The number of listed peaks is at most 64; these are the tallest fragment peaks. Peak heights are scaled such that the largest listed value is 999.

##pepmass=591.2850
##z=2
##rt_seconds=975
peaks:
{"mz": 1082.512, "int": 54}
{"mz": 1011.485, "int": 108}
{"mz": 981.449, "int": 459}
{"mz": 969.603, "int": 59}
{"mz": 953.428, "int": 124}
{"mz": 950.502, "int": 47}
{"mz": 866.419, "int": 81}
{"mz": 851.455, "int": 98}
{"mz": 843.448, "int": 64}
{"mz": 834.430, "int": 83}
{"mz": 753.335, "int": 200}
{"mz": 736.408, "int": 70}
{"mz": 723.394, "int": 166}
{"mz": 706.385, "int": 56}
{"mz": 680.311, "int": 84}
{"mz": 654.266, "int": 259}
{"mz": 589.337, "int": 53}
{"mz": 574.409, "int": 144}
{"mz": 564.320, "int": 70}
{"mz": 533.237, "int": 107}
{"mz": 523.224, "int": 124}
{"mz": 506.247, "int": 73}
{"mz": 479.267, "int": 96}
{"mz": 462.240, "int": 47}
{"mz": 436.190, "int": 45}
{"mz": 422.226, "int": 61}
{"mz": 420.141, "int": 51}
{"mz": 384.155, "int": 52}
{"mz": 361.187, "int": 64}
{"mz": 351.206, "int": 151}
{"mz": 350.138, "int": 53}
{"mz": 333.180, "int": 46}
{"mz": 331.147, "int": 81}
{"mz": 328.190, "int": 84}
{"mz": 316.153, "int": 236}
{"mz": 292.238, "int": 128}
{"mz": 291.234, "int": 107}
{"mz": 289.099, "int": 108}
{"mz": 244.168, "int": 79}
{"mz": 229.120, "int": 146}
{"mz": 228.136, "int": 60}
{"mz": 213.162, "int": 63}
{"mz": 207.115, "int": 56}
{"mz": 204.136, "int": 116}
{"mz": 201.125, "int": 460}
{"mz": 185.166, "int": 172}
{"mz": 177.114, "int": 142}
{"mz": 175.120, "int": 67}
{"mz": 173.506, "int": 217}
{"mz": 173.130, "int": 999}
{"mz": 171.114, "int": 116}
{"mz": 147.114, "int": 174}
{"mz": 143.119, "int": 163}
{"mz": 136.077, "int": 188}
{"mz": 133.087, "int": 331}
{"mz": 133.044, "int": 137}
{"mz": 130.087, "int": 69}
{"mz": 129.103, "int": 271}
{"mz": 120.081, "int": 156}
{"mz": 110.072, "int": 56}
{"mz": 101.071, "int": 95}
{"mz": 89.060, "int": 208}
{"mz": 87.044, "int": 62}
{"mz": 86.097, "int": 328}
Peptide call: TVDLVMSCGEK
Confidence in the match: confident
Other contenders: none
Chemical formula: C48H84N12O18S2; Calculated monoisotopic mass: 1180.5468 Da; Precursor error: +7.3 ppm; Explained intensity: 43%; Bonds covered: 8 of 10; Species: Saccharomyces cerevisiae; Residues the ladder does not order: T1-V2, G9-E10
Peaks accounted for:
* 147.114 = y1
* 333.180 = y3
* 436.190 = y4
* 523.224 = y5
* 654.266 = y6
* 753.335 = y7
* 866.419 = y8
* 981.449 = y9
* 201.125 = b2
* 316.153 = b3
* 129.103 = y1-H2O
* 130.087 = y1-NH3
* 173.130 = a2
* 328.190 = int VDL
* 86.097 = L/I immonium

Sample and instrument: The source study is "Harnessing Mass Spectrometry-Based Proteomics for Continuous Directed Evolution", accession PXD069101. Sample organism: Saccharomyces cerevisiae. Experimental condition: method: nano C18 LC, Orbitrap Fusion DDA, label-free. enzyme=trypsin. Fragmentation mode: HCD.